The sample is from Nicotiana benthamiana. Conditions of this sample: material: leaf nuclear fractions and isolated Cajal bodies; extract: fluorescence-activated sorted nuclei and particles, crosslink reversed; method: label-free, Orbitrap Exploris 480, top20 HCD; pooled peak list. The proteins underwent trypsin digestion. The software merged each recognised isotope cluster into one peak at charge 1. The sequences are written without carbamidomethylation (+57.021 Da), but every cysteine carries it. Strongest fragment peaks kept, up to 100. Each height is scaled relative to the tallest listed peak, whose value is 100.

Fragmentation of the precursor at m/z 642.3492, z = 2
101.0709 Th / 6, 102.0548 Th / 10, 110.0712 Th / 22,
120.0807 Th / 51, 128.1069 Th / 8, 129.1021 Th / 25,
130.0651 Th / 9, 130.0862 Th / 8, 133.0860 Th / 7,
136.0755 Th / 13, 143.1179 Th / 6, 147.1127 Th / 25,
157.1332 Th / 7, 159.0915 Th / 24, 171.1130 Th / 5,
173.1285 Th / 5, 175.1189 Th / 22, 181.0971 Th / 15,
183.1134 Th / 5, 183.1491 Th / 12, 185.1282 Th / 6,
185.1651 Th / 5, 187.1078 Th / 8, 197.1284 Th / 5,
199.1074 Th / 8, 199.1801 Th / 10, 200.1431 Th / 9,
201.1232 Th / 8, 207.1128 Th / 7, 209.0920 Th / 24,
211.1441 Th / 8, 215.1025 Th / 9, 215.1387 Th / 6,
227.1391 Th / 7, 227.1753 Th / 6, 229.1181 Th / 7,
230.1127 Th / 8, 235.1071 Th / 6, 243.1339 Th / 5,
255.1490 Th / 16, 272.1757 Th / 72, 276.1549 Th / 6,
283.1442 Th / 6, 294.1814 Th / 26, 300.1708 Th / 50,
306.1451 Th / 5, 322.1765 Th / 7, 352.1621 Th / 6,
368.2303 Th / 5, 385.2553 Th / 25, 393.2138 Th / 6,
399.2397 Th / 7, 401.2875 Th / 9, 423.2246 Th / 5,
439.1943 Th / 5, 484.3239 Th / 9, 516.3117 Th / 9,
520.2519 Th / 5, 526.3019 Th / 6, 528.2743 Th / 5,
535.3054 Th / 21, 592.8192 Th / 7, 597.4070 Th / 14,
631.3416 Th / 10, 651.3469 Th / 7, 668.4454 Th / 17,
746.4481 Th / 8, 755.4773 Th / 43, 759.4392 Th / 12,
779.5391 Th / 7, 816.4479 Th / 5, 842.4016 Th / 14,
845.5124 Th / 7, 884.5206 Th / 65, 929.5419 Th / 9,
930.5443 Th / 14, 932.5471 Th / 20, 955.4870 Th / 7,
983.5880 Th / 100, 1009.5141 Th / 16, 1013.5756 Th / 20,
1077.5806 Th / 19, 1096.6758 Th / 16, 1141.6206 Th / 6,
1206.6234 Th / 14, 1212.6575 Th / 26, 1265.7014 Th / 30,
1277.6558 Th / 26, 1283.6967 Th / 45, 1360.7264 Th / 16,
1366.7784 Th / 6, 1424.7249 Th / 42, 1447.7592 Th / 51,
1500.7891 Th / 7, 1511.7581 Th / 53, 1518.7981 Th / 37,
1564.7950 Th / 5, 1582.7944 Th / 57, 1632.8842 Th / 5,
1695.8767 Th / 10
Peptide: VDHSVIPIFEK (prob. 45%); alternatively VDHSVLPLFEK (prob. 45%)
Observed mass: 1282.684 Da
Labelled peaks for the leading candidate: 102.0548 immonium E | 110.0712 immonium H | 120.0807 immonium F | 129.1021 y1-H2O | 130.0862 y1-NH3 | 147.1127 y1 | 187.1078 a2 | 215.1025 b2 | 276.1549 y2 | 352.1621 b3 | 423.2246 y3 | 439.1943 b4 | 520.2519 b5-H2O | 526.3019 y9-H2O 2+ | 535.3054 y9 2+ | 592.8192 y10 2+ | 651.3469 b6 | 746.4481 y6 | 845.5124 y7 | 932.5471 y8 | 1283.6967 p